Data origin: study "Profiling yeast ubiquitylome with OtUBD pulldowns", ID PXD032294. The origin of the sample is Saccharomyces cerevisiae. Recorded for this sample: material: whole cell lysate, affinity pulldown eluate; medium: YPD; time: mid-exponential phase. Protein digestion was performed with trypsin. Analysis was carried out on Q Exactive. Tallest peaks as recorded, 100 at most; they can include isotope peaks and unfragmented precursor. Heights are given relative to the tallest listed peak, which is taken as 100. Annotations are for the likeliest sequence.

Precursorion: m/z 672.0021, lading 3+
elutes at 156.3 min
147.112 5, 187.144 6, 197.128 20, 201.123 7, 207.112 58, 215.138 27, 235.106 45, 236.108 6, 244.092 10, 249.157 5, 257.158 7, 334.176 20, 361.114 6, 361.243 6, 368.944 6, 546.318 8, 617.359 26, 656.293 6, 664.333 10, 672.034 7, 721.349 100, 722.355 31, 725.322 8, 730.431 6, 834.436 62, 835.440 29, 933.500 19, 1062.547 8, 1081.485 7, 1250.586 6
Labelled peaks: 721.349 (y7) | 834.436 (y8) | 207.112 (a2) | 235.106 (b2) | 722.355 (y7+i) | 835.440 (y8+i) | 215.138 (internal-TI) | 197.128 (internal-TI-H2O) | 334.176 (b3) | 933.500 (y9) | 664.333 (y6) | 244.092 (internal-NE) | 725.322 (b6) | 1062.547 (y10) | 1081.485 (b9) | 236.108 (b2+i) | 361.243 (y3) | 187.144 (internal-TI-CO) | 361.114 (internal-GGMD) | 147.112 (y1)
Interpretation: SFVYNNLNEVLGGMDTIK (secure)
PTMs: none
Chemical formula: C89H140N22O29S
Calculated monoisotopic mass: 2012.9877 Da
Share of listed intensity explained: 85%
Cleavages seen: 10 of 17
Protein: Oligomycin resistance ATP-dependent permease YOR1 (YOR1, P53049)
Position in protein: 1068-1085
Organism: Saccharomyces cerevisiae
Residues the ladder does not order: S1-F2, Y4-N6, L7-N8, G13-D15, T16-I17